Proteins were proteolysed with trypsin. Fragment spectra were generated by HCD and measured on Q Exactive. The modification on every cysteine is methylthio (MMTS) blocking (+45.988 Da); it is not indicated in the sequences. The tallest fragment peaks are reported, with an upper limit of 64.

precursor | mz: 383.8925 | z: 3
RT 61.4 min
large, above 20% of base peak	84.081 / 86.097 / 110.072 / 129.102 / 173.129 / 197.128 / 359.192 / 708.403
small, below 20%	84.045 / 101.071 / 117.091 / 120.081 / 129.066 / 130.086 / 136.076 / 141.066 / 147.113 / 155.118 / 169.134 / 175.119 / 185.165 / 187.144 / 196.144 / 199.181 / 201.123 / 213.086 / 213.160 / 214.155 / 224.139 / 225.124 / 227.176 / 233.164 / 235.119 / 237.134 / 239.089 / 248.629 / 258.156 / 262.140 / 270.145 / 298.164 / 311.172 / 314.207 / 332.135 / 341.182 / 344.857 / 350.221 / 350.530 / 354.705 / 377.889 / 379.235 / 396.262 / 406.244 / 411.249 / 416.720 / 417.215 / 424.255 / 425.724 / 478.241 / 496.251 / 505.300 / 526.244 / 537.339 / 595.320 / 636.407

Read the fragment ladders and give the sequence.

The 3+ precursor at m/z 383.8925 corresponds to a neutral mass of 1148.656 Da.

The y series is read from the C-terminus and starts from water plus a proton (19.018):
y1 147.113: +128.095 = K
y2 262.140: +115.027 = D
y3 359.192: +97.052 = P
y4 496.251: +137.059 = H
y5 595.320: +99.069 = V
y6 708.403: +113.083 = L/I
Delta mass, final y ion to intact peptide (MH+): 441.26 = a stretch that the mass alone does not identify

Putting the steps together: <gap 441.26>LVHPDK. This is not a full sequence. Each L may be isoleucine.

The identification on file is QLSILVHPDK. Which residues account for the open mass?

- QLSI: calculated 441.259, observed 441.26
Peptide mass: 1148.655 Da (calculated).

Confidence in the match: firm
Assignments: immonium Q-NH3 84.05, immonium K-NH3 84.08, immonium L/I 86.10, a1 101.07, immonium H 110.07, y1-H2O 129.10, y1-NH3 130.09, y1 147.11, int(LS-CO) 173.13, int(LV-CO) 185.17, int(IL-CO) 199.18, int(LS) 201.12, int(PD) 213.09, int(LV) 213.16, a2 214.16, b2-H2O 224.14, b2-NH3 225.12, int(IL) 227.18, int(HP) 235.12, int(VH) 237.13, y4^2+ 248.63, y2 262.14, y5^2+ 298.16, b3-H2O 311.17, int(LSI) 314.21, y3-H2O 341.18, int(LVH) 350.22, y6^2+ 354.71, y3 359.19, parent-H2O^3+ 377.89, y7^2+ 411.25, b4-H2O 424.26, y4-H2O 478.24, y4 496.25, b5-H2O 537.34, y5 595.32, b6-H2O 636.41, y6 708.40